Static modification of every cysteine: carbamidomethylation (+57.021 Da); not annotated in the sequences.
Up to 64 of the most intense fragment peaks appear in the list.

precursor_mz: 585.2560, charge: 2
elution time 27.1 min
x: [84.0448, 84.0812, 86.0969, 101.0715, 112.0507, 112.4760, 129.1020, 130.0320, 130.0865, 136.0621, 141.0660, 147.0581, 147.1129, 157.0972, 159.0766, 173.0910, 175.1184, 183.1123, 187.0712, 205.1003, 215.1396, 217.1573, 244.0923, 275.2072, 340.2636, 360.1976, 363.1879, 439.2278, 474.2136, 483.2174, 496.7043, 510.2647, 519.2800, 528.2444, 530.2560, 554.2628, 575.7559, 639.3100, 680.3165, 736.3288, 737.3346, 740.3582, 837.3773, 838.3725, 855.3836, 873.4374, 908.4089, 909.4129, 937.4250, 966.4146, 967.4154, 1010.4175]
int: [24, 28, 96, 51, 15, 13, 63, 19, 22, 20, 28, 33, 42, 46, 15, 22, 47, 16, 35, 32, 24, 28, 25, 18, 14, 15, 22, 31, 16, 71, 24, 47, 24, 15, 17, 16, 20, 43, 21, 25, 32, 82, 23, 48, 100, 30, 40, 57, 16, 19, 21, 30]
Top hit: ADQDTEATYR
Conf.: 99%
Modified residues: none
Elemental formula: C47H72N14O21
Calculated monoisotopic mass: 1168.4996 Da
Mass error: -1.9 ppm
Intensity explained: 36%
Order taken from the database: A1-D2, T8-Y9
Peak annotations: 84.0448 -> Imm-E-H2O, 101.0715 -> Imm-Q, 159.0766 -> a2, 175.1184 -> y1, 187.0712 -> b2, 439.2278 -> y3, 483.2174 -> y8-H2O^2, 510.2647 -> y4, 639.3100 -> y5, 740.3582 -> y6, 837.3773 -> y7-H2O, 855.3836 -> y7, 966.4146 -> y8-NH3, 967.4154 -> y8-NH3 13C

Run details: Organism: Segatella baroniae B14. Sample conditions: strain: B14; material: cells; medium: M2-B. Enzymatic digestion was performed using trypsin. Spectra were acquired by HCD fragmentation; the instrument was Q Exactive HF.